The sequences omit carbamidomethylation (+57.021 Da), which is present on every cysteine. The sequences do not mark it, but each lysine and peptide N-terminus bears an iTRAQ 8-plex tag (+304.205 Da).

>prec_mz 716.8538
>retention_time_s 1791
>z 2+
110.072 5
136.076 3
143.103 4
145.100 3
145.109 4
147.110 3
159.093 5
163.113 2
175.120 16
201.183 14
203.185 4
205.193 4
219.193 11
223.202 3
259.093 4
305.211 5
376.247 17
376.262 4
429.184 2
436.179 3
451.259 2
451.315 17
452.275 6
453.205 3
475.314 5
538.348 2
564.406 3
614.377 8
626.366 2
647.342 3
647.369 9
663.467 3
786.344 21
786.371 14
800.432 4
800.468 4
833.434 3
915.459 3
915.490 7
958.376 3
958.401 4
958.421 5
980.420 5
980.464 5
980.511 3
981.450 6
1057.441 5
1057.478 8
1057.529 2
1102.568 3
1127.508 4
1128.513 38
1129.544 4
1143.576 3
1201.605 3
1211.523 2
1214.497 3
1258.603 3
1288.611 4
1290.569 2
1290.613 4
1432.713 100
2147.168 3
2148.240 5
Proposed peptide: AVGDWFYDR
Conf.: confident
Modifications: only the fixed ones
Precursor error: -11.1 ppm
Share of listed intensity explained: 46%
Cleavages seen: 7 of 8
Neutral mass: 1431.693 Da
Order not fixed by the main ion series: G3-D4
Assignments: Imm-Y (136.076); Imm-W (159.093); y1 (175.120); whole tag (305.211); b1 (376.247); y3-NH3 (436.179); y3 (453.205); b2 (475.314); b4 (647.369); y5 (786.344); b5 (833.434); y7 (958.401); b6 (980.511); y8 (1057.478); b7 (1143.576); b8 (1258.603); precursor (1432.713)

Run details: Sample organism: Arachis hypogaea. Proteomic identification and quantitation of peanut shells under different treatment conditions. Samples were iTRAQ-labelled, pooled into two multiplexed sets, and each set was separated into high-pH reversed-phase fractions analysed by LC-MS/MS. Proteins were digested with trypsin. Instrument used: TripleTOF 5600.